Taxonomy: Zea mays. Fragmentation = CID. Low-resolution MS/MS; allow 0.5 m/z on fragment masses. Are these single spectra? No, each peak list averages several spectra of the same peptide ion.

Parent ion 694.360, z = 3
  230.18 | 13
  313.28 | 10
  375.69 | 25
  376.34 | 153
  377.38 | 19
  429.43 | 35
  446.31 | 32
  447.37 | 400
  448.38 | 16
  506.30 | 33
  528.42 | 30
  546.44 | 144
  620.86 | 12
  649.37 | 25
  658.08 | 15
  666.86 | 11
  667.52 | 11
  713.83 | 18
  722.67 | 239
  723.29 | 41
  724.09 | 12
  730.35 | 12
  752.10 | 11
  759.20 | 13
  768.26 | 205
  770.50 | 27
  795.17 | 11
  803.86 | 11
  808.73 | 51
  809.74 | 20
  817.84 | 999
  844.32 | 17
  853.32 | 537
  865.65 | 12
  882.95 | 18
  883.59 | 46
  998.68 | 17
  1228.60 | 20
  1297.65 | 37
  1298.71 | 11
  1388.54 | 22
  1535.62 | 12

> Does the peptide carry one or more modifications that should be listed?
Yes. What should be reported: a TMT 6/10/11-plex tag on the N-terminus, carbamidomethylation on C9 and a TMT 6/10/11-plex tag on K13.

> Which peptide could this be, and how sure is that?
* (+229.16)-YIYTIDDDC(+57.02)FVAK(+229.16) - firm, 99%

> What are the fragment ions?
[(376.34, "y1"), (377.38, "y1 iso1"), (429.43, "y2-H2O"), (447.37, "y2"), (448.38, "y2 iso1"), (506.30, "b2"), (528.42, "y3-H2O"), (546.44, "y3"), (768.26, "b10^2"), (770.50, "b4"), (817.84, "b11^2"), (853.32, "b12^2"), (883.59, "b5"), (998.68, "b6"), (1228.60, "b8"), (1388.54, "b9")]

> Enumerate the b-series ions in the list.
b2, b4, b5, b6, b8, b9, b10, b11 and b12.

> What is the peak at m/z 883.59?
The ion at m/z 883.59 is b5, corresponding to the first 5 residues (YIYTI), charge 1+.

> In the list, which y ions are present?
y1, y2 and y3.